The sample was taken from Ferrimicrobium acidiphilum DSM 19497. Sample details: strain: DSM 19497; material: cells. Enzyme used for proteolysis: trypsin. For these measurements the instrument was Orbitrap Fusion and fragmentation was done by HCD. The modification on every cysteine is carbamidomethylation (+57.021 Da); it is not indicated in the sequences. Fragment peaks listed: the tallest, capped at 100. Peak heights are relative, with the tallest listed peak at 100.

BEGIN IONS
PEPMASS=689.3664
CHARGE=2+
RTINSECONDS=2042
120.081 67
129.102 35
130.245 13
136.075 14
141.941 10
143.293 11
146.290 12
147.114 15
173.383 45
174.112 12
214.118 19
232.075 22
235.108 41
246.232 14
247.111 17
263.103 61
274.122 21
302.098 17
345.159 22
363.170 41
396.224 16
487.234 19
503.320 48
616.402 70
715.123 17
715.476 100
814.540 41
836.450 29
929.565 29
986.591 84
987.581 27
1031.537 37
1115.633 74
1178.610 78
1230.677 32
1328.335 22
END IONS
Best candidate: FDEGDVVIGTVVK
Confidence: confident, 99%
Alternatives: none found
Modifications: none
Formula: C62H100N14O21
Monoisotopic mass: 1376.7187 Da
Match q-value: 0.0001
Protein match: 30S ribosomal protein S1 (rpsA, A0A0D8FSJ1)
Position in protein: 40-52
Organism: Ferrimicrobium acidiphilum
Peptide ends: one end was not made by the enzyme
Fragment ions:
- 147.114: y1 +K
- 503.320: y5
- 616.402: y6 +I
- 715.476: y7 +V
- 814.540: y8 +V
- 929.565: y9 +D
- 986.591: y10 +G
- 1115.633: y11 +E
- 1230.677: y12 +D
- 263.103: b2 +FD
- 129.102: y1-H2O
- 235.108: a2
- 302.098: int(DEG)
- 120.081: imm(F)